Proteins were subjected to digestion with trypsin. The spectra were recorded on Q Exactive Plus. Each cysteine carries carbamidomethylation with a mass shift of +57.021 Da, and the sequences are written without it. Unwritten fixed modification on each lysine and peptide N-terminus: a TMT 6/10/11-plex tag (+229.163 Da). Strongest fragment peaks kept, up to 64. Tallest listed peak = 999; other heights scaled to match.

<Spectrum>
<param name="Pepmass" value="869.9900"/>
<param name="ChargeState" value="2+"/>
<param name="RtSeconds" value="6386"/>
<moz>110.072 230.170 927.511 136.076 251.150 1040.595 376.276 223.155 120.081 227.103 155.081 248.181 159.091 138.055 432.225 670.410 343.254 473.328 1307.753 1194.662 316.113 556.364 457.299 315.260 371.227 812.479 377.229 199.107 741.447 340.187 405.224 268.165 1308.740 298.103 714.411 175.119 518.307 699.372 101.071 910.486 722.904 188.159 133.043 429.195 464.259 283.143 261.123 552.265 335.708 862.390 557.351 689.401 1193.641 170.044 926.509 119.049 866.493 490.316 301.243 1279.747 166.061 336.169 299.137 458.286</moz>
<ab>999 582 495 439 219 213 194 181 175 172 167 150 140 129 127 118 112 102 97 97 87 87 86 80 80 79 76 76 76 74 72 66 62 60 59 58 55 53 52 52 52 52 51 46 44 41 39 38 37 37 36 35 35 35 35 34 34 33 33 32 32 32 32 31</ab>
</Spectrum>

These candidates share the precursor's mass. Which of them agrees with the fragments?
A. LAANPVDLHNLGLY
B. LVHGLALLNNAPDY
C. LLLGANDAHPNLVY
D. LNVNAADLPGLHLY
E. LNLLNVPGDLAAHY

Answer: D
Matches (b and y ions) = 2 for A, 1 for B, 1 for C, 14 for D and 2 for E.

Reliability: 99%
Peaks accounted for: 110.072 [imm(H)], 136.076 [imm(Y)], 155.081 [internal PG], 223.155 [internal LH-CO], 230.170 [tag ion], 251.150 [internal LH], 268.165 [internal LPG], 315.260 [a1], 343.254 [b1], 405.224 [internal PGLH], 432.225 [y3], 457.299 [b2], 464.259 [y8²⁺], 518.307 [internal PGLHL], 556.364 [b3], 670.410 [b4], 699.372 [y6], 722.904 [b12²⁺], 741.447 [b5], 812.479 [b6], 910.486 [b7-NH3], 927.511 [b7], 1040.595 [b8], 1194.662 [b10], 1307.753 [b11]